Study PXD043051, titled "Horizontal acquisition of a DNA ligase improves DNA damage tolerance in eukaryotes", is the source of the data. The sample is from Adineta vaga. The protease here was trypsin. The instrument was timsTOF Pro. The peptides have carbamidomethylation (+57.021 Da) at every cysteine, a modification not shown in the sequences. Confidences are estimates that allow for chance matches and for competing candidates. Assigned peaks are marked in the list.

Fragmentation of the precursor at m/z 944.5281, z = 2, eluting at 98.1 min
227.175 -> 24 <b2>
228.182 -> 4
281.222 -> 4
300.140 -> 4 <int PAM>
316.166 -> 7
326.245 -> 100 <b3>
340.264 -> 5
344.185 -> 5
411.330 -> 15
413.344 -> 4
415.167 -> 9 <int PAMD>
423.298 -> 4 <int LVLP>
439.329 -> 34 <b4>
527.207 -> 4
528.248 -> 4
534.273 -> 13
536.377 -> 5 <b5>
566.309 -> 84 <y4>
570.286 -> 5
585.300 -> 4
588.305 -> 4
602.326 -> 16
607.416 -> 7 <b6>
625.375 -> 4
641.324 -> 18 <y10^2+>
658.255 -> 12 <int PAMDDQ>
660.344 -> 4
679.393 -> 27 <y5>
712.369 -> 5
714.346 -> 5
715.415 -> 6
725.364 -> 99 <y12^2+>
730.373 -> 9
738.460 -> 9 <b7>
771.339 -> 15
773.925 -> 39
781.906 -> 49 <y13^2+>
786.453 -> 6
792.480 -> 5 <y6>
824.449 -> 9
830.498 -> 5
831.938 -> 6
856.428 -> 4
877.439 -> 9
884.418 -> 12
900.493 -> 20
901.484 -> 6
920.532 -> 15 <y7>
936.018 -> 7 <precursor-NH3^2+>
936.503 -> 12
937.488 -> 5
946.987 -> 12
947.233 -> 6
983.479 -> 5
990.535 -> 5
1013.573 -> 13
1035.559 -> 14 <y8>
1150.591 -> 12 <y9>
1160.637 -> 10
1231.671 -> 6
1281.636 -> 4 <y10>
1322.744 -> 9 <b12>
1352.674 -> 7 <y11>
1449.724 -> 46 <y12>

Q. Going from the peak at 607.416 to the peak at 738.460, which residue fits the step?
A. The difference is 131.044, which corresponds to methionine (M), residue mass 131.040.

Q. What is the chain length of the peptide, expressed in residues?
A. Residue count: 16.

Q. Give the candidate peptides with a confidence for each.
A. LLVLPAMDDQLLPFFR (probable)